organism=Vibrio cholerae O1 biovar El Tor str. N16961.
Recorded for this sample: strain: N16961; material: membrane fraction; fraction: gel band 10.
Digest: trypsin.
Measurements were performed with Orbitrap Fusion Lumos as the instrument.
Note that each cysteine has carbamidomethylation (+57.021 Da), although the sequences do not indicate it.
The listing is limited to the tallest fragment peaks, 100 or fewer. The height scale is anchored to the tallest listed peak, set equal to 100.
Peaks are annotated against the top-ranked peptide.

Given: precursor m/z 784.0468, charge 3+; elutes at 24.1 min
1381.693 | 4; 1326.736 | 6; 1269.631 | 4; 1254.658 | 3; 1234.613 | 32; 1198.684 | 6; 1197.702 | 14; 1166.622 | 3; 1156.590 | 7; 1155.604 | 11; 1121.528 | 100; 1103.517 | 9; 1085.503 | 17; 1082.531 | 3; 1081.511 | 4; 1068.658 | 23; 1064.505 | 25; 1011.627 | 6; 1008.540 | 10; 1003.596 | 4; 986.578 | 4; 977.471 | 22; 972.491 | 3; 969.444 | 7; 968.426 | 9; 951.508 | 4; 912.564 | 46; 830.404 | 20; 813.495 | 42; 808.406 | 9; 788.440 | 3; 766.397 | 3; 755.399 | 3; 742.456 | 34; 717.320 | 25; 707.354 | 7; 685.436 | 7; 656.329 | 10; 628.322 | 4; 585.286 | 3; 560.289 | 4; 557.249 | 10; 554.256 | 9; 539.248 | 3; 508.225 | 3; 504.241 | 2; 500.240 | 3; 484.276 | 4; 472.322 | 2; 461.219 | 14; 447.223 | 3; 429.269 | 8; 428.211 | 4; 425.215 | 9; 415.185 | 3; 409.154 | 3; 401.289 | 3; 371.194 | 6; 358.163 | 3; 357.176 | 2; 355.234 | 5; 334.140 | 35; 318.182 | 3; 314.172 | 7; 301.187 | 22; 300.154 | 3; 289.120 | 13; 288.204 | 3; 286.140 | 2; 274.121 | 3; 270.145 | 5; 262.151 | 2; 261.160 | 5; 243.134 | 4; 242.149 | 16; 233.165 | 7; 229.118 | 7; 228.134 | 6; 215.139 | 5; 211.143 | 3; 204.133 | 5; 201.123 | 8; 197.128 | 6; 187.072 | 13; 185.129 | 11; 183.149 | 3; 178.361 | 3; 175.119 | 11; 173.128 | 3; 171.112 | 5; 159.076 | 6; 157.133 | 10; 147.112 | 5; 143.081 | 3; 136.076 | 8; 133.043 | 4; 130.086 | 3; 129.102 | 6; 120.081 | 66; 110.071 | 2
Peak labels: 120.081 -> Imm-F | 129.102 -> y1-H2O | 130.086 -> y1-NH3 | 133.043 -> Imm-C(cam) | 147.112 -> y1 | 171.112 -> b2 | 204.133 -> y2 | 242.149 -> b3 | 300.154 -> internal DLA | 301.187 -> y3 | 314.172 -> internal ALE | 355.234 -> b4 | 358.163 -> internal ELD | 371.194 -> internal GALE | 409.154 -> internal CTF | 461.219 -> y4 | 484.276 -> b5 | 508.225 -> internal CTFV | 560.289 -> y5 | 707.354 -> y6 | 808.406 -> y7 | 968.426 -> y8 | 1064.505 -> y9-NH3 | 1081.511 -> y9 | 1085.503 -> b10 | 1269.631 -> b12
Proposed peptide: LGALELDEEDLALCTFVCPGK
Chance of being right: 99%
Modified residues: only the fixed ones | Formula: C102H164N24O35S2 | Calculated monoisotopic mass: 2349.1232 Da | Error: -2.0 ppm | Bonds covered: 14 of 20 | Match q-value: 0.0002 | Source protein: Na(+)-translocating NADH-quinone reductase subunit A (nqrA, Q9KPS1) | Residues: 408-428
Probable co-eluting peptide: DAFLGSFLYEYSR, 2+, precursor 784.38. Ions: 175.119 -> y1 | 187.072 -> b2 | 262.151 -> y2 | 334.140 -> b3 | 425.215 -> y3 | 447.223 -> b4 | 554.256 -> y4 | 717.320 -> y5 | 830.404 -> y6 | 977.471 -> y7 | 1121.528 -> y9 | 1234.613 -> y10